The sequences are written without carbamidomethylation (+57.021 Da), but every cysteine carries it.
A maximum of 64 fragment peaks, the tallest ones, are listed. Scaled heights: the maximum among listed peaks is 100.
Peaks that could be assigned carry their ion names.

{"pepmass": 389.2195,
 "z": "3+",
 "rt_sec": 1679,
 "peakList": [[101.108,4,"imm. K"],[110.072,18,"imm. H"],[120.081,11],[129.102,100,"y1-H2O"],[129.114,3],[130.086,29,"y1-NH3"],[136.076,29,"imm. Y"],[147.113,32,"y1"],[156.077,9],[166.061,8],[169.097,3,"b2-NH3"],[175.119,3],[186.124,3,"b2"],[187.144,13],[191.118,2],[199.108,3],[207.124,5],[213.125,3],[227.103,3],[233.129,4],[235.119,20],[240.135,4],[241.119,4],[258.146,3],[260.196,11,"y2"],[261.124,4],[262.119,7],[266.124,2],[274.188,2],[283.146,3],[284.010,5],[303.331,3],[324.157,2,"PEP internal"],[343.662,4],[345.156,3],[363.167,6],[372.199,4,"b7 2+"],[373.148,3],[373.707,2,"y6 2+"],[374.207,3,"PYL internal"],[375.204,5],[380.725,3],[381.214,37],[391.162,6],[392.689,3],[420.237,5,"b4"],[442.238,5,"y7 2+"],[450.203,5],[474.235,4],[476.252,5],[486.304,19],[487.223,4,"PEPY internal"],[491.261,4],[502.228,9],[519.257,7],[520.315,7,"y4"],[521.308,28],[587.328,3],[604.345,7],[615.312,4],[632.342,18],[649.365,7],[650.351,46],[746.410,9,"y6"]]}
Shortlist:
1. GKPHPEPYLK (0.99)
Modified residues: none
Monoisotopic mass: 1164.6291 Da
Share of listed intensity explained: 43%
Bond coverage: 7 of 9
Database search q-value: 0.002
Observed mass: 1164.637 Da
Peptide ends: one end was not made by the enzyme

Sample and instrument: The peptides result from digestion with trypsin. The experiment used HCD for fragmentation.